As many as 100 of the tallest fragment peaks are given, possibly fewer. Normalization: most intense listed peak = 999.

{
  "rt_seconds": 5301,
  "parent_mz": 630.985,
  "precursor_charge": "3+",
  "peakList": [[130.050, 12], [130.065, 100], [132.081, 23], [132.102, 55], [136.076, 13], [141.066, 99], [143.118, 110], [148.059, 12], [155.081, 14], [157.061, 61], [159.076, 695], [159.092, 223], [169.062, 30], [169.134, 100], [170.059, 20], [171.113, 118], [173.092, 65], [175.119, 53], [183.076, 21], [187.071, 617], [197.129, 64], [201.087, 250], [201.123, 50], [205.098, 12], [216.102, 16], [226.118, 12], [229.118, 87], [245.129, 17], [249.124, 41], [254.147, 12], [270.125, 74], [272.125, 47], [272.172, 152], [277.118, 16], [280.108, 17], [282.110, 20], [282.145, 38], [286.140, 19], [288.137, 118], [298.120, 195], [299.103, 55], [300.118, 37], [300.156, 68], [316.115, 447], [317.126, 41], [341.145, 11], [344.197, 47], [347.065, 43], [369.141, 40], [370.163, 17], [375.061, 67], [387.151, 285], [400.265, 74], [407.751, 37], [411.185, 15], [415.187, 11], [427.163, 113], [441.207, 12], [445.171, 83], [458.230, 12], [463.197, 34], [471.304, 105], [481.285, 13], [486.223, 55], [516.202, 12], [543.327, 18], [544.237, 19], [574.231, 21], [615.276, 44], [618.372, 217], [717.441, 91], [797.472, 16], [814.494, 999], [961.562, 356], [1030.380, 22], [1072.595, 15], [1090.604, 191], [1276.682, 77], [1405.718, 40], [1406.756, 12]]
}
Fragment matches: 175.119 [y1 +R]; 272.172 [y2 +P]; 400.265 [y3 +K]; 471.304 [y4 +A]; 618.372 [y5 +F]; 717.441 [y6 +V]; 814.494 [y7 +P]; 407.751 [y7^2]; 961.562 [y8 +F]; 481.285 [y8^2]; 1090.604 [y9 +E]; 1276.682 [y10 +W]; 1405.718 [y11 +E]; 187.071 [b2 +DA]; 316.115 [b3 +E]; 387.151 [b4 +A]; 486.223 [b5 +V]; 797.472 [y7-17]; 1072.595 [y9-18]; 169.062 [b2-18]; 369.141 [b4-18]; 159.076 [a2]; 143.118 [int. AV-28]; 169.134 [int. PV-28]; 171.113 [int. AV]; 173.092 [int. AE-28]; 183.076 [int. AE-18]; 197.129 [int. PV]; 201.087 [int. AE]; 201.123 [int. VE-28]; 229.118 [int. VE]; 245.129 [int. FP]; 249.124 [int. EF-28]; 272.125 [int. AEA]; 277.118 [int. EF]; 282.145 [int. EAV-18]; 300.156 [int. EAV]; 344.197 [int. FPV]; 427.163 [int. EWE-18]; 445.171 [int. EWE]; 463.197 [int. WEF]; 543.327 [int. PVFAK]; 544.237 [int. VEWE]; 159.092 [immonium W]
Best hit: DAEAVEWEFPVFAKPR
Probability correct: 99%
Close rivals: n/a
PTMs: none
Molecular formula: C89H127N21O25
Intensity explained: 82%
Cleavages seen: 14 of 15
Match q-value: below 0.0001
Precursor neutral mass: 1889.933 Da
Order not shown by the fragments: D1-A2

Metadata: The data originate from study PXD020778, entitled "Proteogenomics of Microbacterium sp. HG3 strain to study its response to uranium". Sampled organism(s): Microbacterium sp. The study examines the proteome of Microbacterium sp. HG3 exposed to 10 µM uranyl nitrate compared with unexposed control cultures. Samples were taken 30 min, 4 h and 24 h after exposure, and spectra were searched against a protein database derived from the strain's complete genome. For digestion, trypsin was used. Mass spectrometer used: Q Exactive HF.